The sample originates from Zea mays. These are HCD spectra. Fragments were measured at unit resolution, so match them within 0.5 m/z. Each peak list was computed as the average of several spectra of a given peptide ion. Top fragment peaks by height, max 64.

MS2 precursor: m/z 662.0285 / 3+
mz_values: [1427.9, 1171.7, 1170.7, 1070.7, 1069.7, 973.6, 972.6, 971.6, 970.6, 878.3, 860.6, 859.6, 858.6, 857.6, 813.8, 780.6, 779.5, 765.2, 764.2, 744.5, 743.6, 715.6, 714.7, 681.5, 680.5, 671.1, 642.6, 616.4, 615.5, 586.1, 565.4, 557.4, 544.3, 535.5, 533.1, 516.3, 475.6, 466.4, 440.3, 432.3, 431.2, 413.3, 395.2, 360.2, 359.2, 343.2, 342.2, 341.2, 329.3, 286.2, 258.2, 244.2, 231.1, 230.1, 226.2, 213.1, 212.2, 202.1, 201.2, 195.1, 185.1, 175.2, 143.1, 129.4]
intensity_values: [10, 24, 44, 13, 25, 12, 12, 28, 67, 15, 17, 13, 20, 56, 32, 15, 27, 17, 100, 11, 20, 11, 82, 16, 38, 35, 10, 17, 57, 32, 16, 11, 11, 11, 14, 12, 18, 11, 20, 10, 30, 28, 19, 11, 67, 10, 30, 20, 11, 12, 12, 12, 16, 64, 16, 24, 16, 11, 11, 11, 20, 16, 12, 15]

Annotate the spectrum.
175.2 (y1), 615.5 (y5), 743.6 (y6), 857.6 (y7), 970.6 (y8), 1069.7 (y9), 535.5 (y9²⁺), 1170.7 (y10), 586.1 (y10²⁺), 642.6 (y11²⁺), 671.1 (y12²⁺), 1427.9 (y13), 714.7 (y13²⁺), 764.2 (y14²⁺), 813.8 (y15²⁺), 878.3 (y16²⁺), 230.1 (b2), 359.2 (b3), 557.4 (b5), 286.2 (y2-H2O), 212.2 (b2-H2O), 213.1 (b2-NH3), 341.2 (b3-H2O), 342.2 (b3-NH3), 440.3 (b4-H2O), 360.2 (b3 M+1), 616.4 (y5 M+1), 744.5 (y6 M+1), 858.6 (y7 M+1), 971.6 (y8 M+1), 1070.7 (y9 M+1), 1171.7 (y10 M+1)

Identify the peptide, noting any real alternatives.
DNEVVSGITVLNKPTLER (confident)

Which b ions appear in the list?
b2, b3 and b5.

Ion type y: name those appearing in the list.
y1, y5, y6, y7, y8, y9, y10, y11, y12, y13, y14, y15 and y16.

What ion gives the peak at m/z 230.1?
Ion: b2. m/z: 230.1. Corresponds to the first 2 residues (DN), charge 1+.